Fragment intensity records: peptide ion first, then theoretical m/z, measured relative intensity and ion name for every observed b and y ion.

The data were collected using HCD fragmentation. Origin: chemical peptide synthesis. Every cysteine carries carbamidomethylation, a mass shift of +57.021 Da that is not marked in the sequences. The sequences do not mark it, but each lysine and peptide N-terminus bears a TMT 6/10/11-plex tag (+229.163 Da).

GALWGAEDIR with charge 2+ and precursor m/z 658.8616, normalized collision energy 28
1142.604 (10) <b9>
1030.532 (200) <y9>
1029.520 (440) <b8>
959.495 (10) <y8>
914.493 (20) <b7>
846.410 (20) <y7>
785.451 (20) <b6>
714.414 (20) <b5>
660.331 (30) <y6>
657.392 (60) <b4>
471.313 (60) <b3>
403.230 (30) <y3>
358.229 (40) <b2>
288.203 (999) <y2>
287.192 (20) <b1>
175.119 (70) <y1>

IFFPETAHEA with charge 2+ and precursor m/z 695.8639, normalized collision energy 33
1035.571 (999) <b7>
964.534 (440) <b6>
863.486 (260) <b5>
754.337 (80) <y7>
651.340 (290) <b9^2+>
637.391 (629) <b3>
586.819 (220) <b8^2+>
528.241 (40) <y5>
490.323 (220) <b2>
356.156 (500) <y3>
343.254 (220) <b1>

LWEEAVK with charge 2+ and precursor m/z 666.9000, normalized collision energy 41
990.546 (400) <y6>
957.524 (180) <b6>
858.456 (490) <b5>
804.466 (280) <y5>
787.419 (549) <b4>
675.424 (370) <y4>
658.376 (410) <b3>
546.381 (529) <y3>
529.334 (330) <b2>
475.344 (370) <y2>
376.276 (879) <y1>
343.254 (999) <b1>

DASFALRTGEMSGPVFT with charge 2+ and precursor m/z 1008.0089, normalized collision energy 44
1670.821 (40) <y16>
1552.763 (40) <b13>
1277.669 (60) <b10>
1181.562 (50) <y11>
834.456 (360) <b6>
825.411 (190) <b14^2+>
776.885 (180) <b13^2+>
748.374 (180) <b12^2+>
721.372 (969) <b5>
704.858 (50) <b11^2+>
650.335 (639) <b4>
639.338 (230) <b10^2+>
503.266 (490) <b3>
416.234 (340) <b2>
345.197 (999) <b1>
267.134 (170) <y2>
120.066 (40) <y1>

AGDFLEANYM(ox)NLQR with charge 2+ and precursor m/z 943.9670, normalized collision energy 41
1210.594 (70) <b9>
1047.531 (320) <b8>
933.488 (230) <b7>
862.451 (430) <b6>
733.408 (340) <b5>
620.324 (420) <b4>
530.305 (110) <y4>
473.256 (999) <b3>
416.262 (80) <y3>
358.229 (100) <b2>
303.178 (70) <y2>
301.207 (230) <b1>
175.119 (350) <y1>